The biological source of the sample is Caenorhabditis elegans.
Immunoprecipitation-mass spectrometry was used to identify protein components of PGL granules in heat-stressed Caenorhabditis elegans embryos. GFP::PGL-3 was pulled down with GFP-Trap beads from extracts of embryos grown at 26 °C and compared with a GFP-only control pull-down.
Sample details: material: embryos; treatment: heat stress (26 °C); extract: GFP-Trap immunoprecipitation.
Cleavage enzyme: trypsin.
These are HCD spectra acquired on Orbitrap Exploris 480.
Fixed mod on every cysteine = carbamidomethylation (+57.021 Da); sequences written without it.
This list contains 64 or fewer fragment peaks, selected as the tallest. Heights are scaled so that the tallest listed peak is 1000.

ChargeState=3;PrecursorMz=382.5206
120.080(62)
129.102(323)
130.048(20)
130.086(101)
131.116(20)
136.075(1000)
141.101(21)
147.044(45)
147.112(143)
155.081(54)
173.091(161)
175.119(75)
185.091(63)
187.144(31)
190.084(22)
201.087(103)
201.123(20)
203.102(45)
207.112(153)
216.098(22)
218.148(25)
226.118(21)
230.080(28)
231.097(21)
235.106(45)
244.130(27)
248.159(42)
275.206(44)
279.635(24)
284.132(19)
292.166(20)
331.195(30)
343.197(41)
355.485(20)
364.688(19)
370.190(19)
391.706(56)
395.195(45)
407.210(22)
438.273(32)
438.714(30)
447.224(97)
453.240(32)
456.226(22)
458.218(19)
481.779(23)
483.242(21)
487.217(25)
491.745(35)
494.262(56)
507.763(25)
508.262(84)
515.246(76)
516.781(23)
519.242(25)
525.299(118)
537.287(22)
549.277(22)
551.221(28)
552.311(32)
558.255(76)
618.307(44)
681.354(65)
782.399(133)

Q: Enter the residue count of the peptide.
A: 9 residues long.

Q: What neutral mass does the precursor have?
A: Using (m/z − 1.00728) × 3, the mass is 1144.540 Da.

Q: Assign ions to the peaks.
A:
147.112: y1
275.206: y2
438.273: y3
552.311: y4
681.354: y5
782.399: y6
391.706: y6²⁺
456.226: y7²⁺
491.745: y8²⁺
235.106: b2
129.102: y1-H2O
130.086: y1-NH3
447.224: y7-H2O²⁺
207.112: a2
173.091: int(AE-CO)
201.087: int(AE)
203.102: int(ET-CO)
231.097: int(ET)
292.166: int(YK)
136.075: immonium Y

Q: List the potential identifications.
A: {"YAETENYKK": "almost certain, 99%"}